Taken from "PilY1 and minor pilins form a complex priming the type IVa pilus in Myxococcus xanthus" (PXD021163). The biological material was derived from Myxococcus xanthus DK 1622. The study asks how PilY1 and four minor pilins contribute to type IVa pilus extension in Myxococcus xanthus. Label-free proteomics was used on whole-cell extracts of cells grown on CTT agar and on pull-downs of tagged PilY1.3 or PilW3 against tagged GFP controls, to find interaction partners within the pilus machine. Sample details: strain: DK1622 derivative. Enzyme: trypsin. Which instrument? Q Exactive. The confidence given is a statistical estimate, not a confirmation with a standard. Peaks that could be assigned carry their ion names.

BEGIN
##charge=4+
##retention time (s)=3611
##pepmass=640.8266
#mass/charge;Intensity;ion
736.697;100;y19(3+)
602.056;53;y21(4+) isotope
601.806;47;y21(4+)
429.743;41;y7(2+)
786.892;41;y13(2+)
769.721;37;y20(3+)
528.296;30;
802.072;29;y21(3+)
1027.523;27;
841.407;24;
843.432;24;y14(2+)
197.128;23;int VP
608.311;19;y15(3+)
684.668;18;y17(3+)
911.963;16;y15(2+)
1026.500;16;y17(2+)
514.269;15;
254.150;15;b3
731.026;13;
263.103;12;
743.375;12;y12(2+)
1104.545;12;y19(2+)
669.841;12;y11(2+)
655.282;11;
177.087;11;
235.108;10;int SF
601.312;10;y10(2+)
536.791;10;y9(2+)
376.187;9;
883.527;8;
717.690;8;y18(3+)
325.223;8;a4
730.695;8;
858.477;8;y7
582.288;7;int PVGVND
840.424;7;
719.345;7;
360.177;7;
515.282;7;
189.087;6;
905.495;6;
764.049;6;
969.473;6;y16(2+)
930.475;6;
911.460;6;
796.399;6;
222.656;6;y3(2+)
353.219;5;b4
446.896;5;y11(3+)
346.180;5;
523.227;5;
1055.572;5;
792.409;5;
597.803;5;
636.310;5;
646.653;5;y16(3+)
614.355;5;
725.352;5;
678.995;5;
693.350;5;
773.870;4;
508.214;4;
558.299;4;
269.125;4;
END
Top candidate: GVPVGVNDHLSFHEVDVGEELRR
Assignment confidence: 99%
Other contenders: none close
Modified residues: none; Mass error: -2.2 ppm; Matched intensity: 67%; Backbone bonds with an ion: 15 of 22; Source protein: arsenite-transporting ATPase (MXAN_4294, Q1D4F4); Stretches of unproven order: G1-V2, V15-D16, V17-E20, L21-R23